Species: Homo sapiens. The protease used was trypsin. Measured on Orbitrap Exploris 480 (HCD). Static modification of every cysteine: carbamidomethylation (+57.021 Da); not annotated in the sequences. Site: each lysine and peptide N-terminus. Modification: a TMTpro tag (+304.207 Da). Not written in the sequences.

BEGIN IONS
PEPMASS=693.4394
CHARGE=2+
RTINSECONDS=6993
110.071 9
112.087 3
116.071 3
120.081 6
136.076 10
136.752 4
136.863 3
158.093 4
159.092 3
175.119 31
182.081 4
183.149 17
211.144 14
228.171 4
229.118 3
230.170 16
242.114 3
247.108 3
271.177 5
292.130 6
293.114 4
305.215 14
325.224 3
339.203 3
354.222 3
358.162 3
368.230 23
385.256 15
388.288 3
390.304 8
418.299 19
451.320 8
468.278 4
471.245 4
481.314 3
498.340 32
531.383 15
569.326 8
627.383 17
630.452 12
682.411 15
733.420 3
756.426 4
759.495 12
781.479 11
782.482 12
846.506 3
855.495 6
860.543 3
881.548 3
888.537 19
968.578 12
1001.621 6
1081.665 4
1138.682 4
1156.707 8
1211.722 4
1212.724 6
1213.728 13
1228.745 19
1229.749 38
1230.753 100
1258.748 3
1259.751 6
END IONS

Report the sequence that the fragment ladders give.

Neutral precursor mass: 1384.864 Da, from m/z 693.4394 at charge 2+.

y series, C-terminal residue first, counted from water plus a proton (19.018):
y1 175.119: +156.101 = R
y3 385.256: +210.137 = perhaps L/I + P (order unknown)
y4 498.340: +113.084 = L/I
y5 627.383: +129.043 = E
y6 756.426: +129.043 = E
y7 855.495: +99.069 = V
y8 968.578: +113.083 = L/I
Difference between MH+ and the last y ion: 417.29 = L/I with the terminal +304.21

The b-ion series, read from the N-terminus, with a start of 1.007 (one proton):
b1 418.299: +417.292 = L/I with the terminal +304.21
b2 531.383: +113.084 = L/I
b3 630.452: +99.069 = V
b4 759.495: +129.043 = E
b5 888.537: +129.042 = E
b6 1001.621: +113.084 = L/I
From the end of the b ladder to the whole peptide (MH+, less water): 366.24 = a gap (residues unknown)

Together the steps give LLVEEL<gap 210.137>R, with each open stretch written as its mass. Any L could be I.

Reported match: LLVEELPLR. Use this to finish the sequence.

- PL: calculated 210.137, observed 210.137
The whole peptide comes to 1384.861 Da, against 1384.864 measured.

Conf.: 0.99
Labelled peaks: {"y1": 175.119, "y3": 385.256, "y4": 498.340, "y5": 627.383, "y6": 756.426, "y7": 855.495, "y8": 968.578, "b1": 418.299, "b2": 531.383, "b3": 630.452, "b4": 759.495, "b5": 888.537, "b6": 1001.621, "y1-NH3": 158.093, "y2-NH3": 271.177, "y3-NH3": 368.230, "y4-NH3": 481.314, "a1": 390.304, "a5": 860.543, "int. VEE": 358.162, "int. LVEE": 471.245, "R-NH3 immonium": 112.087, "whole tag": 305.215}